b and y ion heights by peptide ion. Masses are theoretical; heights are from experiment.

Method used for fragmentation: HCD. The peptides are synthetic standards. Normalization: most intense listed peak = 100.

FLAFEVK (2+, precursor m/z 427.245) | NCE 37
147.113	58	y(1)
246.181	100	y(2)
261.160	24	b(2)
332.197	16	b(3)
375.224	19	y(3)
522.292	25	y(4)
593.329	59	y(5)
706.413	14	y(6)

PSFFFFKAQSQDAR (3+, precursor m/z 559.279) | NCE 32
175.119	15	y(1)
185.092	42	b(2)
246.156	97	y(2)
332.160	17	b(3)
361.183	6	y(3)
451.234	11	b(7)²⁺
452.236	27	y(8)²⁺
479.229	10	b(4)
486.753	2	b(8)²⁺
489.242	7	y(4)
525.770	24	y(9)²⁺
550.782	2	b(9)²⁺
576.274	39	y(5)
599.304	37	y(10)²⁺
626.297	6	b(5)
672.838	37	y(11)²⁺
704.332	36	y(6)
715.841	1	b(12)²⁺
746.373	29	y(12)²⁺
773.366	3	b(6)
775.369	100	y(7)
789.889	43	y(13)²⁺
901.461	2	b(7)
903.464	39	y(8)
1050.533	30	y(9)
1197.601	14	y(10)
1344.670	4	y(11)

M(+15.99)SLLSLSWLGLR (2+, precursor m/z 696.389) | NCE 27
175.119	5	y(1)
235.075	42	b(2)
288.203	2	y(2)
345.224	18	y(3)
348.159	62	b(3)
458.309	10	y(4)
461.243	17	b(4)
548.275	4	b(5)
644.388	15	y(5)
661.359	2	b(6)
731.420	44	y(6)
844.504	28	y(7)
931.536	100	y(8)
1044.620	72	y(9)
1157.704	19	y(10)
1244.736	6	y(11)

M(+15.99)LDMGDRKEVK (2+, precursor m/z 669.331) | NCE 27
147.113	40	y(1)
246.181	100	y(2)
261.127	43	b(2)
376.154	48	b(3)
481.758	25	y(8)²⁺
539.271	40	y(9)²⁺
546.744	32	b(9)²⁺
596.278	98	b(10)²⁺
659.420	38	y(5)
679.243	32	b(6)
831.468	27	y(7)
962.509	75	y(8)
1077.536	65	y(9)
1092.481	92	b(9)
1191.550	30	b(10)

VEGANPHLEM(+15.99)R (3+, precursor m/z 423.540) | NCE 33
175.119	12	y(1)
229.118	28	b(2)
286.140	2	b(3)
322.154	19	y(2)
351.174	48	y(5)²⁺
399.700	100	y(6)²⁺
451.197	18	y(3)
456.721	11	y(7)²⁺
492.240	5	y(8)²⁺
520.751	36	y(9)²⁺
564.281	44	y(4)
585.272	14	y(10)²⁺
701.340	21	y(5)
798.393	43	y(6)
912.436	3	y(7)

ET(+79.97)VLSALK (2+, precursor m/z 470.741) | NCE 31
147.113	30	y(1)
260.197	23	y(2)
311.064	2	b(2)
315.713	2	y(6)²⁺
331.234	21	y(3)
418.266	96	y(4)
531.350	100	y(5)
630.419	20	y(6)

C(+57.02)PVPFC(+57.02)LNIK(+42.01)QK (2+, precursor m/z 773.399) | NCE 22
147.113	3	y(1)
258.091	9	b(2)
275.171	4	y(2)
357.159	100	b(3)
445.277	5	y(3)
558.361	2	y(4)
595.324	19	y(9)²⁺
601.280	2	b(5)
644.858	21	y(10)²⁺
672.404	2	y(5)
693.384	3	y(11)²⁺
785.488	3	y(6)
945.519	4	y(7)
1092.587	3	y(8)
1101.522	3	b(9)
1189.640	78	y(9)
1271.628	3	b(10)
1288.708	2	y(10)

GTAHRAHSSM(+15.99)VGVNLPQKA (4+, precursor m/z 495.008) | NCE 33
159.076	6	b(2)
218.150	32	y(2)
222.134	17	y(4)²⁺
302.483	2	b(9)³⁺
346.208	7	y(3)
351.495	13	b(10)³⁺
366.188	4	b(7)²⁺
384.517	2	b(11)³⁺
403.524	7	b(12)³⁺
409.704	2	b(8)²⁺
443.261	100	y(4)
453.220	29	b(9)²⁺
512.256	5	b(15)³⁺
523.274	4	b(5)
526.738	85	b(10)²⁺
556.345	10	y(5)
576.272	27	b(11)²⁺
594.311	3	b(6)
604.783	77	b(12)²⁺
654.317	28	b(13)²⁺
670.388	16	y(6)
711.339	49	b(14)²⁺
731.370	10	b(7)
767.881	3	b(15)²⁺
769.457	4	y(7)
826.478	3	y(8)